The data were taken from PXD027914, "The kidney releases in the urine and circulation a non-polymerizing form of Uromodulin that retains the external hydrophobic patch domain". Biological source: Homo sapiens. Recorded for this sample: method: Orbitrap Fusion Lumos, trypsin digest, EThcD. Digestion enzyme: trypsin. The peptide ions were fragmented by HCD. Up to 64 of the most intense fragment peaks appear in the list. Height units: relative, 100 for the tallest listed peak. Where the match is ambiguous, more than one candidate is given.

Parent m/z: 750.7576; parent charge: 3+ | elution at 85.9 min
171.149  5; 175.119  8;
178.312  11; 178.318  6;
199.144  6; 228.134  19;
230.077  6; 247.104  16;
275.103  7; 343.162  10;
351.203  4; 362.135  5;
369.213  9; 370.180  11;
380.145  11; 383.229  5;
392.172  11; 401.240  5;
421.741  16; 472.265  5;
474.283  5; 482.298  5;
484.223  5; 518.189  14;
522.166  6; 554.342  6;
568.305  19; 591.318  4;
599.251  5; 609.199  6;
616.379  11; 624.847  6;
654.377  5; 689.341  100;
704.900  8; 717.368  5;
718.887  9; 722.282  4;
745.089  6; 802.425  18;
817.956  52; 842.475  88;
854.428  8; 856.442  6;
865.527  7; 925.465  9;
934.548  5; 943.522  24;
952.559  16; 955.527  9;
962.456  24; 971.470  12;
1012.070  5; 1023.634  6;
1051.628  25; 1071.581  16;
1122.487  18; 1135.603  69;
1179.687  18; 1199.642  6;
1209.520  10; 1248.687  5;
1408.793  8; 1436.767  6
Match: GAVLGRPTLSVQQTPEGSLLAR (confidence 99%)
Elemental formula: C97H168N30O31 | Monoisotopic mass: 2249.2492 Da | Precursor error: +0.8 ppm | Bond coverage: 11 of 21 | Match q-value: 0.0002 | Residues whose order the peaks leave open: G1-V3, G5-R6, P7-L9, P15-E16, G17-A21
Interpreted peaks: 175.119 is y_1; 616.379 is y_6; 842.475 is y_8; 421.741 is y_8 2+; 943.522 is y_9; 472.265 is y_9 2+; 1071.581 is y_10; 1199.642 is y_11; 955.527 is y_18 2+; 1012.070 is y_19 2+; 228.134 is b_3; 554.342 is b_6; 865.527 is b_9; 952.559 is b_10; 1051.628 is b_11; 1179.687 is b_12; 654.377 is b_13 2+; 1408.793 is b_14; 704.900 is b_14 2+; 817.956 is b_16 2+; 591.318 is y_11-H2O 2+; 934.548 is b_10-H2O; 1023.634 is a_11; 745.089 is parent-NH3 3+; 401.240 is internal-TLSV